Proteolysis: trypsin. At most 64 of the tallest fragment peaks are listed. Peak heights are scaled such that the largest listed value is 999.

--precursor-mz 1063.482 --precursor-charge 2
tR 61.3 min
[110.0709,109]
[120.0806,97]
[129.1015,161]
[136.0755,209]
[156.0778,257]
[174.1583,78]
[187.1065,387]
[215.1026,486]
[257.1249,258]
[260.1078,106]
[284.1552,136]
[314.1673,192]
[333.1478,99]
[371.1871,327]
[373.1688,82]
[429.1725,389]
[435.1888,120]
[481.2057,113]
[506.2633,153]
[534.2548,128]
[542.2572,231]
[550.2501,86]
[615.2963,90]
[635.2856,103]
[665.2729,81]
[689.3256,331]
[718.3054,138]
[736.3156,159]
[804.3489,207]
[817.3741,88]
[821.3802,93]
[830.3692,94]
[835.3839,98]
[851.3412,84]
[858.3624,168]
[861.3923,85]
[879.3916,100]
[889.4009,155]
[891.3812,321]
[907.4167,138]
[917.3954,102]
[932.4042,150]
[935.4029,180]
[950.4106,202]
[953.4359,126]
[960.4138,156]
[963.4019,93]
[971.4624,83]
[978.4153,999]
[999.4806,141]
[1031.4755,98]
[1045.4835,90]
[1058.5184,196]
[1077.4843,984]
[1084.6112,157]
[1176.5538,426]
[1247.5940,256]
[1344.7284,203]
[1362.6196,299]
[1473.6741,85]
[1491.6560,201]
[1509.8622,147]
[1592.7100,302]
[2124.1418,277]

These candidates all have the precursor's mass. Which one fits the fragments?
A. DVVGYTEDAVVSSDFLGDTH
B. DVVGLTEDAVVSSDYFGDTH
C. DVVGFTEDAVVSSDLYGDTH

Result: A, DVVGYTEDAVVSSDFLGDTH. How many b and y ions match? 19 for A, 7 for B and 6 for C.

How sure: 0.99
Ion assignments: {"y1": 156.0778, "y2": 257.1249, "y4": 429.1725, "y5": 542.2572, "y6": 689.3256, "y7": 804.3489, "y8": 891.3812, "y9": 978.4153, "y10": 1077.4843, "y11": 1176.5538, "y12": 1247.5940, "y13": 1362.6196, "y14": 1491.6560, "y15": 1592.7100, "b2": 215.1026, "b3": 314.1673, "b4": 371.1871, "b5": 534.2548, "b9": 950.4106, "y9-H2O": 960.4138, "y12-H2O^2+": 615.2963, "b9-H2O": 932.4042, "b10-H2O": 1031.4755, "a2": 187.1065, "a5": 506.2633, "immonium H": 110.0709, "immonium F": 120.0806, "immonium Y": 136.0755}